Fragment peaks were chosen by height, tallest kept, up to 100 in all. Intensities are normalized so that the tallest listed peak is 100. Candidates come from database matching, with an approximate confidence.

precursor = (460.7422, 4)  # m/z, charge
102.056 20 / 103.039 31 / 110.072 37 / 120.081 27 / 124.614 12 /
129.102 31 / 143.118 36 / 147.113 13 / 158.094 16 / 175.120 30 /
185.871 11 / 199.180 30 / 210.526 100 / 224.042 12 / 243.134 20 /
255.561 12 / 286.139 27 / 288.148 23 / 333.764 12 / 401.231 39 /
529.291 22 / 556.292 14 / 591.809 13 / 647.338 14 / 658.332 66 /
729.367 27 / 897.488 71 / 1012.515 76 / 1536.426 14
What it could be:
#1 RMLQEAVDALIDN(-17.03)GRR (prob. 0.70)
Interpreted peaks:
- 1012.515: y9
- 897.488: y8
- 658.332: b5
- 401.231: b3
- 175.120: y1
- 286.139: internal AVD
- 729.367: b6
- 288.148: b2
- 529.291: b4
- 243.134: y4^2
- 102.056: imm(E)
- 158.094: y1-17
- 647.338: y12-18^2
- 556.292: y10^2
- 591.809: y11^2

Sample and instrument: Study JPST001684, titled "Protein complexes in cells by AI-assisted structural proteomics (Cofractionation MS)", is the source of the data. Source species: Bacillus subtilis subsp. subtilis str. 168. For digestion, trypsin was used. The experiment used Q Exactive as its mass spectrometer.